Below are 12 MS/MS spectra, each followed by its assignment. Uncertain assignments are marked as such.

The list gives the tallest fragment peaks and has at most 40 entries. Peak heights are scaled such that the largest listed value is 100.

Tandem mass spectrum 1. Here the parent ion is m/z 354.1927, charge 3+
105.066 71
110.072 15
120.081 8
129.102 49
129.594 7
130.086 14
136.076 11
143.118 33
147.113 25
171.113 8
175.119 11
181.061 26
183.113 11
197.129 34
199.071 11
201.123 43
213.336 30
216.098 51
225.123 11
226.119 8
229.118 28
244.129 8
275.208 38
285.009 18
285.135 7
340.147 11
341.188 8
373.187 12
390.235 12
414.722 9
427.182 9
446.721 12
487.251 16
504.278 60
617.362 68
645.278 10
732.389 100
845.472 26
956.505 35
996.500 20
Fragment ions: 147.113 (y1); 275.208 (y2); 390.235 (y3); 504.278 (y4); 617.362 (y5); 732.389 (y6); 845.472 (y7); 216.098 (b2); 129.102 (y1-H2O); 130.086 (y1-NH3); 129.594 (y2-NH3 2+); 487.251 (y4-NH3); 244.129 (y4-NH3 2+); 414.722 (y7-NH3 2+); 956.505 (y8-NH3); 199.071 (b2-NH3); 427.182 (b4-NH3); 201.123 (internal-LD-CO); 229.118 (internal-LD)
First choice: SQLDINN(+0.98)KK
Reliability: near certain
Error: +0.2 ppm
Bond coverage: 7 of 8
Organism: Homo sapiens
Order not fixed by the main ion series: S1-Q2

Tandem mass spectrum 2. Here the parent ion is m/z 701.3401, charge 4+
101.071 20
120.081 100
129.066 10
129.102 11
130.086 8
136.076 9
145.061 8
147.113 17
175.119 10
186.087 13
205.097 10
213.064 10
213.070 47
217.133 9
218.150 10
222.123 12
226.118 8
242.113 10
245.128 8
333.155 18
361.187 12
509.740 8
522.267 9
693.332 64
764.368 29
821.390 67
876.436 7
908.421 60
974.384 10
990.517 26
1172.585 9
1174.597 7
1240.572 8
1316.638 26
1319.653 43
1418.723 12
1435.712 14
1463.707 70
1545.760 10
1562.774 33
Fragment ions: 147.113 (y1); 218.150 (y2); 522.267 (y4); 693.332 (y6); 764.368 (y7); 821.390 (y8); 908.421 (y9); 1240.572 (y12); 145.061 (b2); 242.113 (b3); 990.517 (b9); 1316.638 (b12); 1463.707 (b13); 1562.774 (b14); 129.102 (y1-H2O); 130.086 (y1-NH3); 509.740 (y10-H2O 2+); 1545.760 (b14-NH3); 1435.712 (a13); 129.066 (internal-GA); 186.087 (internal-GQ); 205.097 (internal-FG); 217.133 (internal-PF-CO); 245.128 (internal-PF); 333.155 (internal-FGQ); 361.187 (internal-NFV); 101.071 (immonium Q); 120.081 (immonium F)
First choice: SGPFGQIFRPDNFVFGQSGAGNNW(+3.99)AK
Reliability: very likely
Error: +0.1 ppm
Bond coverage: 13 of 25
Order not fixed by the main ion series: S1-G2, F4-R9, P10-N12, F15-Q17, G21-N22, N23-W24

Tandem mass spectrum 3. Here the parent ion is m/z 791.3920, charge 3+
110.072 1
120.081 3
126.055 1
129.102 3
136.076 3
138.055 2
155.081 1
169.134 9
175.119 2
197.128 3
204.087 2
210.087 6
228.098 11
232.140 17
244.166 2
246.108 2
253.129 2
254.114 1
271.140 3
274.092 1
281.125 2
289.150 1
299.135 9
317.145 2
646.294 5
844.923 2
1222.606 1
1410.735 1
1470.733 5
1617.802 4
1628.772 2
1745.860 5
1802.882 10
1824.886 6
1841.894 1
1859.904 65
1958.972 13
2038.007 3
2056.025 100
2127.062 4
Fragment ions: 175.119 (y1); 232.140 (y2); 646.294 (y5); 1470.733 (y12); 1617.802 (y13); 844.923 (y14 2+); 1745.860 (y15); 1802.882 (y16); 1859.904 (y17); 1958.972 (y18); 2056.025 (y19); 2127.062 (y20); 246.108 (b3); 317.145 (b4); 1841.894 (y17-H2O); 2038.007 (y19-H2O); 228.098 (b3-H2O); 299.135 (b4-H2O); 289.150 (a4); 169.134 (internal-PV-CO); 197.128 (internal-PV); 271.140 (internal-VGGG); 120.081 (immonium F)
First choice: GSTAPVGGGAFPTIVEREPW(+15.99)DGR
Reliability: likely
Also possible: GSTAPVGGGAFPTIVEREP(+15.99)WDGR (long shot)

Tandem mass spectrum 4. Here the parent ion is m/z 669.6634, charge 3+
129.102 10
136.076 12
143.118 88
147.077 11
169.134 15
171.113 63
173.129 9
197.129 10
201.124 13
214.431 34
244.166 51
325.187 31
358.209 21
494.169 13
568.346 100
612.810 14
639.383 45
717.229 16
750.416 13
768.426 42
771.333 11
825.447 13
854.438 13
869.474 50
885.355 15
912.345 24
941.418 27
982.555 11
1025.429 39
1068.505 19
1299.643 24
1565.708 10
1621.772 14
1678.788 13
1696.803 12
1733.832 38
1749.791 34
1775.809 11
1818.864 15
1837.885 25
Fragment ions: 244.166 (y2); 358.209 (y3); 568.346 (y5); 639.383 (y6); 768.426 (y7); 869.474 (y8); 982.555 (y9); 171.113 (b2); 912.345 (b8); 1025.429 (b9); 129.102 (y1-H2O); 750.416 (y7-H2O); 1818.864 (y16-H2O); 143.118 (a2); 169.134 (internal-PV-CO); 197.129 (internal-PV); 325.187 (internal-PLN)
First choice: VAPEEHPVLLTEAPLNPK with an iron(III) ion in place of three protons (+52.911 Da) (unlocalised)
Reliability: very likely

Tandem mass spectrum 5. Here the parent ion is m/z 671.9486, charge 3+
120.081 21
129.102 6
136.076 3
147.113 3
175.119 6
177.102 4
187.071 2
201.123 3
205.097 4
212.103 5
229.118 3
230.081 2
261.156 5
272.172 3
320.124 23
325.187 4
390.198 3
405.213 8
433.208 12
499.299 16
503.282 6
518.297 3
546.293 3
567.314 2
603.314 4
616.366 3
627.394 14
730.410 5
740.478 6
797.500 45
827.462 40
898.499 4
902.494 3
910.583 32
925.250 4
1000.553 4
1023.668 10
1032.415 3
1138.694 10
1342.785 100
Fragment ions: 147.113 (y1); 261.156 (y2); 390.198 (y3); 503.282 (y4); 616.366 (y5); 730.410 (y6); 827.462 (y7); 898.499 (y8); 187.071 (b2); 129.102 (y1-H2O); 325.187 (internal-PNI); 567.314 (internal-PNILE); 120.081 (immonium F)
First choice: DATNVGDEGGFAPNILENK, carrying an iron(III) ion in place of three protons (+52.911 Da) at an undetermined site
Reliability: very likely
Organism: Homo sapiens

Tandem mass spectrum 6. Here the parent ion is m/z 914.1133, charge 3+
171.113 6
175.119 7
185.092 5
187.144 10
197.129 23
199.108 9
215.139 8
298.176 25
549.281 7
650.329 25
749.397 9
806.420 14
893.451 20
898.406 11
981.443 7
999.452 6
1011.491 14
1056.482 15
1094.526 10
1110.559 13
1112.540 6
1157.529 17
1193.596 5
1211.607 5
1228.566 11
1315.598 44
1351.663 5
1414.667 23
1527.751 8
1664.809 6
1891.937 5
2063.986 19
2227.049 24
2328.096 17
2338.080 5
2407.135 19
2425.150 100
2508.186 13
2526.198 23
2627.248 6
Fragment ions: 175.119 (y1); 549.281 (y4); 650.329 (y5); 749.397 (y6); 806.420 (y7); 893.451 (y8); 1056.482 (y9); 1157.529 (y10); 1228.566 (y11); 1315.598 (y12); 1414.667 (y13); 1527.751 (y14); 1664.809 (y15); 1891.937 (y17); 2063.986 (y19); 2227.049 (y20); 2328.096 (y21); 2425.150 (y22); 2526.198 (y23); 2627.248 (y24); 215.139 (b2); 2407.135 (y22-H2O); 2508.186 (y23-H2O); 197.129 (b2-H2O); 298.176 (b3-H2O); 187.144 (a2); 171.113 (internal-TP-CO); 199.108 (internal-TP)
First choice: LTTPTYGDLNHLVSATM(+31.99)SGVTTC(+57.02)LR
Reliability: very likely
Error: -1.0 ppm
Bond coverage: 20 of 24
Order not fixed by the main ion series: G7-D8, L9-N10, T22-L24

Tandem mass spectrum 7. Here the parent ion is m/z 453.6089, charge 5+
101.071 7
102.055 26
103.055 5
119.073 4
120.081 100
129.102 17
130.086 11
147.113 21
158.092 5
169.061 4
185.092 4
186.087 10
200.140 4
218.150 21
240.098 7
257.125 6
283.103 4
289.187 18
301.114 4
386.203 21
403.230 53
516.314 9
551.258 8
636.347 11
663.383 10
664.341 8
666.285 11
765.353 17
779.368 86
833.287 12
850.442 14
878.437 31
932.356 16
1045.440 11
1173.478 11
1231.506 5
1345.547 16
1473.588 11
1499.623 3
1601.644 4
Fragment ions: 147.113 (y1); 218.150 (y2); 289.187 (y3); 403.230 (y4); 516.314 (y5); 663.383 (y6); 551.258 (b5); 664.341 (b6); 779.368 (b7); 878.437 (b8); 1173.478 (b10); 1473.588 (b13); 1601.644 (b14); 129.102 (y1-H2O); 130.086 (y1-NH3); 200.140 (y2-H2O); 386.203 (y4-NH3); 636.347 (a6); 850.442 (a8); 158.092 (internal-NA-CO); 186.087 (internal-NA); 257.125 (internal-NAA); 283.103 (internal-GNE-H2O); 301.114 (internal-GNE); 101.071 (immonium Q); 102.055 (immonium E); 120.081 (immonium F)
First choice: LGEHNIDVLEGNEQFINAAK with an iron(III) ion in place of three protons (+52.911 Da); the site is not settled
Reliability: very likely
Organism: Sus scrofa

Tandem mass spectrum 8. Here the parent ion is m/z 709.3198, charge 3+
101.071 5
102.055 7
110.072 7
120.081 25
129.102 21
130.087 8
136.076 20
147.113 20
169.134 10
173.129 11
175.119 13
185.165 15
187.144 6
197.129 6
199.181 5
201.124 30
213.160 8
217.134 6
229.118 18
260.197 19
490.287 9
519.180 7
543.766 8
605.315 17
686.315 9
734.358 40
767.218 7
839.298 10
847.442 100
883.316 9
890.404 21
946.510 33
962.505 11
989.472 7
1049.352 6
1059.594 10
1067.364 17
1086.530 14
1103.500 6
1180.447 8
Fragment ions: 147.113 (y1); 260.197 (y2); 490.287 (y4); 605.315 (y5); 734.358 (y6); 847.442 (y7); 946.510 (y8); 1059.594 (y9); 229.118 (b2); 767.218 (b6); 1067.364 (b9); 1180.447 (b10); 129.102 (y1-H2O); 130.087 (y1-NH3); 1049.352 (b9-H2O); 201.124 (a2); 185.165 (internal-LV-CO); 213.160 (internal-LV); 101.071 (immonium Q); 102.055 (immonium E)
First choice: VENQENVSNLVIEDTELK with an iron(III) ion in place of three protons (+52.911 Da); the site is not settled
Reliability: very likely
Organism: Homo sapiens

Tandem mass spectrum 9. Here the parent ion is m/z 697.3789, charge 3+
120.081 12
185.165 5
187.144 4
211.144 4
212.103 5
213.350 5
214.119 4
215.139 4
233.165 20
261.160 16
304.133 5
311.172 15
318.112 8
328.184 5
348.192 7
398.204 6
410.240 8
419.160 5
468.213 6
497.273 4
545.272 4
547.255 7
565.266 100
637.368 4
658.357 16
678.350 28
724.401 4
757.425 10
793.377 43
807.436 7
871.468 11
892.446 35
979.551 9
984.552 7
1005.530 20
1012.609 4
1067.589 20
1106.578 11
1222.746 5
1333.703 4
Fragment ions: 468.213 (y4); 565.266 (y5); 678.350 (y6); 793.377 (y7); 892.446 (y8); 1005.530 (y9); 1106.578 (y10); 1333.703 (y12); 261.160 (b2); 348.192 (b3); 658.357 (b6); 757.425 (b7); 871.468 (b8); 984.552 (b9); 547.255 (y5-H2O); 1067.589 (b10-H2O); 233.165 (a2); 187.144 (internal-LT-CO); 211.144 (internal-LP); 212.103 (internal-PN); 214.119 (internal-NV); 215.139 (internal-LT); 311.172 (internal-PNV); 318.112 (internal-PGM(+31.99)); 328.184 (internal-LVD); 398.204 (internal-SPNV); 410.240 (internal-PNVV); 419.160 (internal-PGM(+31.99)T); 637.368 (internal-PNVVNL); 120.081 (immonium F)
First choice: IFSPNVVNLTLVDLPGM(+31.99)TK
Reliability: very likely
Error: +0.9 ppm
Bond coverage: 12 of 18
Organism: Homo sapiens
Order not fixed by the main ion series: I1-F2, P4-V6, G16-K19

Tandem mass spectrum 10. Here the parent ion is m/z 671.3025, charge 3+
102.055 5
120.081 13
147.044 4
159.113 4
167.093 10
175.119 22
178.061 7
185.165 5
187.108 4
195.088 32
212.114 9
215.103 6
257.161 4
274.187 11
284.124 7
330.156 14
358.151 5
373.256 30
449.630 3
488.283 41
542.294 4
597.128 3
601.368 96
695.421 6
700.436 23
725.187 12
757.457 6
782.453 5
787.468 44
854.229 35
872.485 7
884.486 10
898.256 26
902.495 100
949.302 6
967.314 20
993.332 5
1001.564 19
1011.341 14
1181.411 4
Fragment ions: 175.119 (y1); 274.187 (y2); 373.256 (y3); 488.283 (y4); 601.368 (y5); 700.436 (y6); 787.468 (y7); 902.495 (y8); 1001.564 (y9); 195.088 (b2); 358.151 (b3); 898.256 (b8); 449.630 (b8 2+); 1011.341 (b9); 257.161 (y2-NH3); 884.486 (y8-H2O); 993.332 (b9-H2O); 167.093 (a2); 330.156 (a3); 159.113 (internal-SV-CO); 187.108 (internal-SV); 215.103 (internal-VD); 102.055 (immonium E)
First choice: GHYTEGAELVDSVLDVVR + an iron(III) ion in place of three protons (+52.911 Da) (site open)
Reliability: very likely

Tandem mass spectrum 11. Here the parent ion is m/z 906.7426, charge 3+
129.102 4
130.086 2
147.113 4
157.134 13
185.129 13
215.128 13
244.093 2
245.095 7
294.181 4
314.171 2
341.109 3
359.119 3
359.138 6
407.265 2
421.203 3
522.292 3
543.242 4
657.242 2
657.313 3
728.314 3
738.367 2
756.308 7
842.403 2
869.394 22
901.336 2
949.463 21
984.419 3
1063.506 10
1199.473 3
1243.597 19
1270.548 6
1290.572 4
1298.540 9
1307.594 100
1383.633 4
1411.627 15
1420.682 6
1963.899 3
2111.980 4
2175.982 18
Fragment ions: 147.113 (y1); 294.181 (y2); 407.265 (y3); 522.292 (y4); 738.367 (y6); 949.463 (y8); 1063.506 (y9); 1307.594 (y11); 1420.682 (y12); 1963.899 (y16); 2175.982 (y18); 185.129 (b2); 314.171 (b3); 543.242 (b5); 1199.473 (b10); 1298.540 (b11); 1411.627 (b12); 129.102 (y1-H2O); 130.086 (y1-NH3); 1243.597 (y11-CH4SO); 1290.572 (y11-NH3); 2111.980 (y18-CH4SO); 157.134 (a2); 1270.548 (a11); 1383.633 (a12); 244.093 (internal-EN); 245.095 (internal-PM(+15.99)); 341.109 (internal-END-H2O); 359.119 (internal-END); 359.138 (internal-PM(+15.99)N); 657.242 (internal-PDC(+47.98)RH); 756.308 (internal-PDC(+47.98)RHV)
First choice: ALENDPDC(+47.98)RHVIPM(+15.99)NPNTDDLFK
Reliability: likely
Also possible: ALENDPDC(+47.98)RHVIP(+15.99)MNPNTDDLFK (long shot)
Organism: Homo sapiens

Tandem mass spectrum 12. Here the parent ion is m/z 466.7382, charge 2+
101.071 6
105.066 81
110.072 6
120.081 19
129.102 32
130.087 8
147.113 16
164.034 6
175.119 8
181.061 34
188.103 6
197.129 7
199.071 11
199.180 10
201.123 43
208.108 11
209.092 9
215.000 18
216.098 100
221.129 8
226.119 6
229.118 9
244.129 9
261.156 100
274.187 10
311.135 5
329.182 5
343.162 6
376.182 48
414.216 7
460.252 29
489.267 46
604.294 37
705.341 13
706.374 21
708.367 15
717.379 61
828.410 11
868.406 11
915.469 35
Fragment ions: 147.113 (y1); 261.156 (y2); 376.182 (y3); 489.267 (y4); 604.294 (y5); 717.379 (y6); 216.098 (b2); 329.182 (b3); 129.102 (y1-H2O); 130.087 (y1-NH3); 244.129 (y2-NH3); 828.410 (y7-NH3); 414.216 (y7-H2O 2+); 199.071 (b2-NH3); 188.103 (a2); 201.123 (internal-LD-CO); 229.118 (internal-LD); 343.162 (internal-IN(+0.98)N); 101.071 (immonium Q)
First choice: SQLDIN(+0.98)NK
Reliability: near certain
Error: +0.8 ppm
Bond coverage: 6 of 7
Organism: Homo sapiens
Order not fixed by the main ion series: S1-Q2

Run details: The material is from Homo sapiens. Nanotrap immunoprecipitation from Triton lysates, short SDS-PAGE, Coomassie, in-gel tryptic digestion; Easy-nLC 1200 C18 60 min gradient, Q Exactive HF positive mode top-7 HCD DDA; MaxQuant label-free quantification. The protease here was trypsin. The mass spectrometer used for acquisition was Q Exactive HF. Fragment m/z values are singly charged equivalents where a charge could be assigned, and as recorded otherwise.